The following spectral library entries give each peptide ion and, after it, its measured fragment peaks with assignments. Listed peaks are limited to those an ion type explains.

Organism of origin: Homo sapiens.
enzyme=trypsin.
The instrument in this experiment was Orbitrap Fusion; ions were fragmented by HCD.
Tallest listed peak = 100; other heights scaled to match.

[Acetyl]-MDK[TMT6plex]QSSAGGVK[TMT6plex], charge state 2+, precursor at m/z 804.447
BEGIN PEAKS
230.170  36 (intact tag)
376.275  33 (y(1)+)
475.345  3 (y(2)+)
532.365  5 (y(3)+)
589.387  18 (y(4)+)
618.348  3 (a(3)+)
646.344  11 (b(3)+)
660.407  100 (y(9)++)
717.921  9 (y(10)++)
746.404  5 (a(4)+)
747.460  12 (y(6)+)
774.400  14 (b(4)+)
795.441  21 (precursor-H2O++)
795.940  28 (precursor-H2O++ isotope)
834.490  19 (y(7)+)
861.434  9 (b(5)+)
920.469  2 (a(6)+)
930.456  2 (b(6)-H2O+)
944.536  3 (y(8)-H2O+)
945.524  3 (y(8)-NH3+)
948.465  8 (b(6)+)
962.547  9 (y(8)+)
991.508  4 (a(7)+)
1019.504  11 (b(7)+)
1076.521  7 (b(8)+)
1133.544  9 (b(9)+)
1204.618  8 (a(10)+)
1232.616  18 (b(10)+)
END PEAKS
Confidence: 0.99

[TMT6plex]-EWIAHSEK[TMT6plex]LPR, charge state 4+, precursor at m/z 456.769
BEGIN PEAKS
110.071  56 (Imm-H)
159.092  8 (Imm-W)
175.119  7 (y(1)+)
181.108  3 (internal AH-CO)
209.103  7 (internal AH)
225.098  3 (internal HS)
230.170  12 (intact tag)
255.145  8 (y(2)-NH3+)
272.172  6 (y(2)+)
331.218  4 (a(1)+)
359.213  32 (b(1)+)
365.887  21 (y(7)+++)
371.760  9 (y(4)++)
389.566  4 (y(8)+++)
433.740  3 (b(5)++)
436.282  12 (y(5)++)
452.267  8 (precursor-H2O++++)
452.517  6 (precursor-NH3++++)
470.796  3 (y(6)-H2O++)
479.798  100 (y(6)++)
480.606  4 (b(8)+++)
517.298  13 (a(2)+)
539.323  9 (y(7)-H2O++)
545.292  89 (b(2)+)
548.328  73 (y(7)++)
574.340  7 (internal SEK[TMT6plex])
583.846  52 (y(8)++)
630.382  10 (a(3)+)
640.389  5 (y(9)++)
658.377  49 (b(3)+)
687.425  6 (internal SEK[TMT6plex]L)
701.419  3 (a(4)+)
729.415  41 (b(4)+)
733.428  3 (y(10)++)
958.590  4 (y(6)+)
END PEAKS
Confidence: 0.99

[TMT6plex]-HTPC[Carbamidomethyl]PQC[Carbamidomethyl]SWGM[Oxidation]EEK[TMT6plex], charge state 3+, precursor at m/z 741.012
BEGIN PEAKS
110.071  15 (Imm-H)
159.092  24 (Imm-W)
230.170  77 (intact tag)
363.185  25 (b(4)++)
367.229  26 (b(1)+)
376.276  56 (y(1)+)
468.278  45 (b(2)+)
475.740  27 (b(6)++)
505.316  34 (y(2)+)
616.352  14 (y(3)-H2O+)
634.358  56 (y(3)+)
717.399  16 (y(4)-CH4SO+)
725.357  81 (b(4)+)
774.421  100 (y(5)-CH4SO+)
838.417  61 (y(5)+)
950.468  32 (b(6)+)
960.499  29 (y(6)-CH4SO+)
1024.496  19 (y(6)+)
1047.533  25 (y(7)-CH4SO+)
1111.527  18 (y(7)+)
1179.517  16 (b(8)-H2O+)
1197.533  14 (b(8)+)
1271.565  14 (y(8)+)
END PEAKS
Confidence: 0.99